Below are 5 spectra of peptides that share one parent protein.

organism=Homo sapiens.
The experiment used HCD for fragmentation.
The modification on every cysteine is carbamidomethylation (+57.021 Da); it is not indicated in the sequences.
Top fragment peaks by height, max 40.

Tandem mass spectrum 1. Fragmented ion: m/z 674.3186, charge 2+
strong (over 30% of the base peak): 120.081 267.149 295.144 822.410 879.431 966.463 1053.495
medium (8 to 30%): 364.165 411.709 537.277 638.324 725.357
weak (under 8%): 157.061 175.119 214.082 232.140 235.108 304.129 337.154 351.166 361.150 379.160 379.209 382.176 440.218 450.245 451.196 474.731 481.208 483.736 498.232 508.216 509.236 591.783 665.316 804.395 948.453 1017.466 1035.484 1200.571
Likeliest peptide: FFSSGPSTSAFGR
Confidence in the match: very strong
Ion assignments: F immonium = 120.08 | y1 = 175.12 | y2 = 232.14 | FS internal = 235.11 | a2 = 267.15 | b2 = 295.14 | b3-H2O = 364.17 | FSSG internal = 379.16 | y3 = 379.21 | b3 = 382.18 | y8^2 = 411.71 | y9^2 = 440.22 | y4 = 450.25 | b4-H2O = 451.20 | y10-H2O^2 = 474.73 | y10^2 = 483.74 | b5-H2O = 508.22 | y5 = 537.28 | y12-H2O^2 = 591.78 | y6 = 638.32 | prec-H2O^2 = 665.32 | y7 = 725.36 | y8-H2O = 804.40 | y8 = 822.41 | y9 = 879.43 | y10-H2O = 948.45 | y10 = 966.46 | y11-H2O = 1035.48 | y11 = 1053.50 | y12 = 1200.57

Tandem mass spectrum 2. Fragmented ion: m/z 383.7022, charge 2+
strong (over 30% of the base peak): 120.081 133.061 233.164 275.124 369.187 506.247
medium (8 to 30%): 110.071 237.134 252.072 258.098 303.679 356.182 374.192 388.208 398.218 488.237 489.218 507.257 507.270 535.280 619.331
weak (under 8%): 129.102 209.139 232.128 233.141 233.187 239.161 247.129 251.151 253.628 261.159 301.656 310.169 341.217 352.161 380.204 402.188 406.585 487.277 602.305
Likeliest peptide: FIHHVN
Confidence in the match: very strong
Ion assignments: H immonium = 110.07 | F immonium = 120.08 | y1 = 133.06 | HV-CO internal = 209.14 | y2 = 232.13 | a2 = 233.16 | HV internal = 237.13 | HH-CO internal = 247.13 | IH internal = 251.15 | y4^2 = 253.63 | b2 = 261.16 | HH internal = 275.12 | y5-NH3^2 = 301.66 | y5^2 = 310.17 | y3-NH3 = 352.16 | y3 = 369.19 | HHV internal = 374.19 | b3-H2O = 380.20 | IHH internal = 388.21 | b3 = 398.22 | IHHV internal = 487.28 | y4-H2O = 488.24 | y4-NH3 = 489.22 | y4 = 506.25 | b4 = 535.28 | y5-NH3 = 602.31 | y5 = 619.33

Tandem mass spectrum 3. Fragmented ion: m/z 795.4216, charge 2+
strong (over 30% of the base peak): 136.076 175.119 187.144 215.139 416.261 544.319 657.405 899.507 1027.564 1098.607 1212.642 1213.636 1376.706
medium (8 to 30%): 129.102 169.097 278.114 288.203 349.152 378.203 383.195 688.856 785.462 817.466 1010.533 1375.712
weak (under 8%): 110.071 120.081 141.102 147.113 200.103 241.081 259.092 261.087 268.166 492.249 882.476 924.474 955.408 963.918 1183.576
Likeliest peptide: TIYNAQNQLQQLR
Confidence in the match: very strong
Ion assignments: Y immonium = 136.08 | y1 = 175.12 | a2 = 187.14 | AQ internal = 200.10 | b2 = 215.14 | YN internal = 278.11 | y2 = 288.20 | YNA internal = 349.15 | b3 = 378.20 | y3 = 416.26 | b4 = 492.25 | y4 = 544.32 | y5 = 657.41 | y6 = 785.46 | y7-NH3 = 882.48 | y7 = 899.51 | y8-NH3 = 1010.53 | y8 = 1027.56 | y9 = 1098.61 | y10 = 1212.64 | y10 M+1 = 1213.64 | y11 = 1375.71

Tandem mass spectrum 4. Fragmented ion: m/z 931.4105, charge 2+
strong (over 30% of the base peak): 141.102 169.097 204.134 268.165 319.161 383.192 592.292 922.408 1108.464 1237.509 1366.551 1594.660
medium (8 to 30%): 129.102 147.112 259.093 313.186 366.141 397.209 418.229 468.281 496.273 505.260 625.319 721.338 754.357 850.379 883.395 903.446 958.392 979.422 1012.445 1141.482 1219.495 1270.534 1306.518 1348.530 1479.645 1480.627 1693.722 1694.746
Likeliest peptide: PAVDLEEEEEESSVDGK
Confidence in the match: very strong
Ion assignments: y1-H2O = 129.10 | a2 = 141.10 | y1 = 147.11 | b2 = 169.10 | y2 = 204.13 | EE internal = 259.09 | b3 = 268.17 | y3 = 319.16 | b4 = 383.19 | y4 = 418.23 | a5 = 468.28 | b5 = 496.27 | y5 = 505.26 | y6 = 592.29 | b6 = 625.32 | y7 = 721.34 | b7 = 754.36 | y8 = 850.38 | b8 = 883.40 | prec-H2O^2 = 922.41 | y9 = 979.42 | b9 = 1012.45 | y10 = 1108.46 | b10 = 1141.48 | y11-H2O = 1219.50 | y11 = 1237.51 | b11 = 1270.53 | y12-H2O = 1348.53 | y12 = 1366.55 | y13 = 1479.65 | y14 = 1594.66 | y15 = 1693.72

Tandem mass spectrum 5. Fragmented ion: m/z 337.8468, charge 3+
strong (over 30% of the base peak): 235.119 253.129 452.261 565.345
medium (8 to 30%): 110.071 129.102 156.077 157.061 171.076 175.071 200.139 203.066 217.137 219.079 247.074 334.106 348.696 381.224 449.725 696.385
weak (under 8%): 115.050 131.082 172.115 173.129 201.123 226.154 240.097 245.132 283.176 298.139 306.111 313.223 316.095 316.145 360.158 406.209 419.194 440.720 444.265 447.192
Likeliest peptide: LSDMLAKPH
Confidence in the match: very strong
Ion assignments: H immonium = 110.07 | y1 = 156.08 | a2 = 173.13 | SD-CO internal = 175.07 | AK internal = 200.14 | b2 = 201.12 | SD internal = 203.07 | ML-CO internal = 217.14 | DM-CO internal = 219.08 | KP internal = 226.15 | y2-H2O = 235.12 | ML internal = 245.13 | DM internal = 247.07 | y2 = 253.13 | y5^2 = 283.18 | b3-H2O = 298.14 | LAK internal = 313.22 | SDM-H2O internal = 316.10 | SDM internal = 334.11 | y6^2 = 348.70 | DML internal = 360.16 | y3 = 381.22 | y7^2 = 406.21 | a4 = 419.19 | y8-H2O^2 = 440.72 | MLAK internal = 444.27 | b4 = 447.19 | y8^2 = 449.73 | y4 = 452.26 | y5 = 565.35 | y6 = 696.39

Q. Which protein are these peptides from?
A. Pleckstrin homology domain-containing family G member 5 (PLEKHG5, O94827).

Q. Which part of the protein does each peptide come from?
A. PAVDLEEEEEESSVDGK (33-49), FFSSGPSTSAFGR (253-265), LSDMLAKPH (477-485), FIHHVN (521-526), TIYNAQNQLQQLR (678-690).

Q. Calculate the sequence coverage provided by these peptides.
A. 58 out of 1006 residues (6%).